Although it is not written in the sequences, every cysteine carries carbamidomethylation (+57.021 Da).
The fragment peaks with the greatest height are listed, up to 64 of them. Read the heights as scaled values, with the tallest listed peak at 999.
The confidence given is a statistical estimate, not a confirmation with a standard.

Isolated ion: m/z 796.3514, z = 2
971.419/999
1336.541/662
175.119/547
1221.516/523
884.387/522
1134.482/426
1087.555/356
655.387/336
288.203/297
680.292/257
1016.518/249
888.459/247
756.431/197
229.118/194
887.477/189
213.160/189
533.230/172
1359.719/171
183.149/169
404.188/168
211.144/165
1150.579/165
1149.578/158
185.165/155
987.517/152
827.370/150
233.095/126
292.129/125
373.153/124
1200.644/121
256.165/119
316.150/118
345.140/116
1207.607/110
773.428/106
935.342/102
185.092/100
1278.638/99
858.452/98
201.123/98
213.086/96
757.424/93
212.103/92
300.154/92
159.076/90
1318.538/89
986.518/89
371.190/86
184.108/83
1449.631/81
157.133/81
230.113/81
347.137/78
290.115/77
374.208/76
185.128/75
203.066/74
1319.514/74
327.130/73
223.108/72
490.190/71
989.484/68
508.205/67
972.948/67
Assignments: 175.12: y1 | 404.19: y3 | 533.23: y4 | 680.29: y5 | 827.37: y6 | 884.39: y7 | 971.42: y8 | 1134.48: y9 | 1221.52: y10 | 1336.54: y11 | 1449.63: y12 | 256.17: b3 | 371.19: b4 | 1318.54: y11-H2O | 1319.51: y11-NH3 | 157.13: int AI-CO | 185.13: int AI | 201.12: int ID-CO | 203.07: int DS | 229.12: int ID | 292.13: int SGF | 300.15: int AID | 316.15: int IDS
Call: AAIDSYSGFFENDR (0.99)
Mods: none
Monoisotopic mass: 1590.6951 Da
Precursor mass error: -4.3 ppm
Share of listed intensity explained: 51%
Bond coverage: 11 of 13
Stretches of unproven order: N12-D13
Another precursor seems to contribute: SAMTLAEMTPALQAR [z=2] - 159.08: b2 | 290.12: b3 | 655.39: y6 | 756.43: y7 | 887.48: y8 | 1016.52: y9 | 1087.56: y10 | 1200.64: y11

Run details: The study's record names Alteromonas macleodii and Ruegeria pomeroyi DSS-3. Experimental condition: strain: DSS-3; material: cells; medium: acetate. Protein digestion was performed with trypsin. The instrument used was Orbitrap Fusion.